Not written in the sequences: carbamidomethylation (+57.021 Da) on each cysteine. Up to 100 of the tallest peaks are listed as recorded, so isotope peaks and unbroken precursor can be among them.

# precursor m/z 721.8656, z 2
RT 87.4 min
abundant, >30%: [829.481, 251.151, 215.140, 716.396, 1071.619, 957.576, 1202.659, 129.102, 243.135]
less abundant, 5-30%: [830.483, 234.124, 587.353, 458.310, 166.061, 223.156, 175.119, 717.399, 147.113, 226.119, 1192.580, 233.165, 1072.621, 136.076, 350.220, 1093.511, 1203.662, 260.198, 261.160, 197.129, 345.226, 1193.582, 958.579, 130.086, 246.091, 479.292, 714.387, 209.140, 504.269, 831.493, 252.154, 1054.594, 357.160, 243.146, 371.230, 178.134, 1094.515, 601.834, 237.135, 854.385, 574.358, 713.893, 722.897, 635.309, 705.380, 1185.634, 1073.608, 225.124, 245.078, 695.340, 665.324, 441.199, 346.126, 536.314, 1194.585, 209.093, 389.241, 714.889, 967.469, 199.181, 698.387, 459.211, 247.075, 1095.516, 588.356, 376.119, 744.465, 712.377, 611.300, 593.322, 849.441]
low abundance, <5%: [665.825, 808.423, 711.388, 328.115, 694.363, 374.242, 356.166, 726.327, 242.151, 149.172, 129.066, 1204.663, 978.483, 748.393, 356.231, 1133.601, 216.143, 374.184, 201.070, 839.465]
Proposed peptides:
1) LHVDETLMDELK (firm)
Formula: C62H103N15O22S
Monoisotopic mass: 1441.7123 Da
Mass error: +3.0 ppm
Bond coverage: 11 of 11
From protein: Signal recognition particle protein (ffh, D5RDD1)
Species: Fusobacterium nucleatum
Precursor neutral mass: 1441.717 Da
Fragment assignments: 129.102 = y_1-H2O, 130.086 = y_1-NH3, 147.113 = y_1, 223.156 = a_2, 251.151 = b_2, 252.154 = b_2 13C, 260.198 = y_2, 328.115 = DET-H2O internal, 346.126 = DET internal, 350.220 = b_3, 371.230 = y_3-H2O, 376.119 = MDE internal, 389.241 = y_3, 459.211 = DETL internal, 504.269 = y_4, 635.309 = y_5, 665.324 = y_11++, 665.825 = y_11++ 13C, 695.340 = b_6, 748.393 = y_6, 808.423 = b_7, 849.441 = y_7, 978.483 = y_8, 1093.511 = y_9, 1094.515 = y_9 13C, 1095.516 = y_9 13C2, 1192.580 = y_10, 1193.582 = y_10 13C, 1194.585 = y_10 13C2

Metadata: Taxon: Fusobacterium nucleatum subsp. nucleatum ATCC 23726. Proteins were subjected to digestion with trypsin. Acquired on Orbitrap Fusion with HCD.